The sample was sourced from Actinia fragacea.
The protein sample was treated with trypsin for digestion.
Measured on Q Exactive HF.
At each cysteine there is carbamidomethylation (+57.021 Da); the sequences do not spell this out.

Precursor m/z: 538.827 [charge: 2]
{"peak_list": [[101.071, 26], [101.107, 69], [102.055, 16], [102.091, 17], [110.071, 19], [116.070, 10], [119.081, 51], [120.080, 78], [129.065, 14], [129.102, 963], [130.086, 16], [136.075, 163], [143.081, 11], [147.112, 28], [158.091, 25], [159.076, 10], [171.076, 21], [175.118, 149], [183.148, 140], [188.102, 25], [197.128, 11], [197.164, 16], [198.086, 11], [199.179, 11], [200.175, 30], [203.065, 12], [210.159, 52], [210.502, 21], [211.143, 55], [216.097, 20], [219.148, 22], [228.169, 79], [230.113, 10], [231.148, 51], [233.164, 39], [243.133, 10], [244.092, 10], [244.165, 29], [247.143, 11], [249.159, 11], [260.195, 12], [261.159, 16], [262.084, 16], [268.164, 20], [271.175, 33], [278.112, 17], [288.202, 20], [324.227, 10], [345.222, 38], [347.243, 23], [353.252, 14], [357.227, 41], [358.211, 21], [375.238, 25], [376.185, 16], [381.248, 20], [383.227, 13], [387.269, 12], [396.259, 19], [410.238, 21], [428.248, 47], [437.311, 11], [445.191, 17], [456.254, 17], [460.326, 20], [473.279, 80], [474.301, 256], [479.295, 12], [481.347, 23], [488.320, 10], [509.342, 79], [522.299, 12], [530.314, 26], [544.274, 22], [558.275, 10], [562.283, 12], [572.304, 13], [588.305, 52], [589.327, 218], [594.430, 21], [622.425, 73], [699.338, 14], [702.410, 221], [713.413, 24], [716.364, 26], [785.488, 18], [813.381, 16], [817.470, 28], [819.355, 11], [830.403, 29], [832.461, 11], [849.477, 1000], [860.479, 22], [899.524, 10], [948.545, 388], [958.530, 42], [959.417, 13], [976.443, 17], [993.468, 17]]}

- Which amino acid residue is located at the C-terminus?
  R, that is, arginine.

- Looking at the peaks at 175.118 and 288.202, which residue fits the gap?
  Observed difference: 113.084. Matching residue: leucine or isoleucine (L/I). Residue mass: 113.084.

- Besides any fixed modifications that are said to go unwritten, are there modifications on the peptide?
  The answer is no.

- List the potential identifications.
  #1 KVFIDSVIR, 99%

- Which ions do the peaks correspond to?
  - y7+, 849.477
- y8+, 948.545
- y4+, 474.301
- y6+, 702.410
- y5+, 589.327
- y1+, 175.118
- b2+, 228.169
- imm. F, 120.080
- a1+, 101.107
- b2-NH3+, 211.143
- b2-H2O+, 210.159
- b3-H2O+, 357.227
- int. FI-CO, 233.164
- y2-NH3+, 271.175
- a2+, 200.175
- parent-NH3++, 530.314
- b3+, 375.238
- y1-NH3+, 158.091
- a3+, 347.243
- int. VF-CO, 219.148
- b3-NH3+, 358.211
- a4+, 460.326
- y2+, 288.202
- int. FID, 376.185
- int. FI, 261.159
- y5-NH3+, 572.304
- int. DS, 203.065
- y3+, 387.269
- int. VF, 247.143
- b4+, 488.320
Apparently also in the isolation window: KGPLIIYNQDQGIR (3+), giving y3+ 345.222, b4+ 396.259, y4+ 473.279, b5+ 509.342, y5+ 588.305, b6+ 622.425, y6+ 716.364, b7+ 785.488, y7+ 830.403, b8+ 899.524, y8+ 993.468